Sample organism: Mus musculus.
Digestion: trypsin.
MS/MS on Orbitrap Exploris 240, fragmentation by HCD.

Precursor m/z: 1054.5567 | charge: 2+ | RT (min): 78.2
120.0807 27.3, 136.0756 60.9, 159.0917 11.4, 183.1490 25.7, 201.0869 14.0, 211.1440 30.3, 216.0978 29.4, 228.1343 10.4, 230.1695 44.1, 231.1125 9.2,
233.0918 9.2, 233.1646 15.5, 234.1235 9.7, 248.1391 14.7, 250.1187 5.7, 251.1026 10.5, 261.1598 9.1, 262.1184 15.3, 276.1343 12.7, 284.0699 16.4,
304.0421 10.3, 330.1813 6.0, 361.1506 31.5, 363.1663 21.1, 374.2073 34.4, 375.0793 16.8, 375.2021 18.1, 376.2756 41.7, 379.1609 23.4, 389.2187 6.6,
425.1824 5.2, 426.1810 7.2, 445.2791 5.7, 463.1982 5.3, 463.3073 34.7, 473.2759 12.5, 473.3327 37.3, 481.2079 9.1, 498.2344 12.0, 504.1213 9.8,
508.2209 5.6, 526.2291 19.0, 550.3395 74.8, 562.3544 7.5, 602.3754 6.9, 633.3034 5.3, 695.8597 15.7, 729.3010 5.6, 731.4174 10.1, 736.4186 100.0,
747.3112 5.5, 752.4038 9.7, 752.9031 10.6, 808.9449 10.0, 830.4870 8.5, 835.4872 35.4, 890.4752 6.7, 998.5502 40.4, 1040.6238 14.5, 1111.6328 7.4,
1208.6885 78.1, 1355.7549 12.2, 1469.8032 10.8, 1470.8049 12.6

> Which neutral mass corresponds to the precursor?
Multiplying (m/z − 1.00728) by 2 gives a neutral mass of 2107.099 Da.

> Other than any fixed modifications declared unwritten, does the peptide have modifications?
Yes, report a TMT 6/10/11-plex tag on K15.

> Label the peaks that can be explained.
736.4186: y4, 1208.6885: y8, 550.3395: y3, 136.0756: imm Y, 230.1695: intact tag, 376.2756: y1, 998.5502: y6, 835.4872: y5, 463.3073: y2, 374.2073: int PIY, 361.1506: b3-H2O, 211.1440: int PI, 216.0978: int SQ, 120.0807: imm F, 183.1490: int PI-CO, 379.1609: b3, 363.1663: int SQF, 526.2291: b4, 375.2021: int FIN, 233.1646: int FI-CO, 262.1184: int NF, 248.1391: int QF-CO, 276.1343: int QF, 1470.8049: y10 isotope, 473.2759: int PIYV, 1355.7549: y9, 498.2344: a4, 159.0917: imm W, 1469.8032: y10, 251.1026: b2, 228.1343: int IN, 234.1235: int NF-CO, 233.0918: b2-H2O, 261.1598: int FI, 1111.6328: y7, 389.2187: int QFI, 508.2209: b4-H2O

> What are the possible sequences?
YSQFINFPIYVWSSK(tmt)
Assignment confidence: secure

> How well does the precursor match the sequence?
+0.3 ppm, based on a calculated m/z of 1054.5564.

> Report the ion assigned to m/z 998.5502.
m/z 998.5502 is labelled y6, which refers to the last 6 residues (YVWSSK), charge 1+.

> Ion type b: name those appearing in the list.
b2, b3 and b4.

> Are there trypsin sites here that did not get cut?
No site was missed.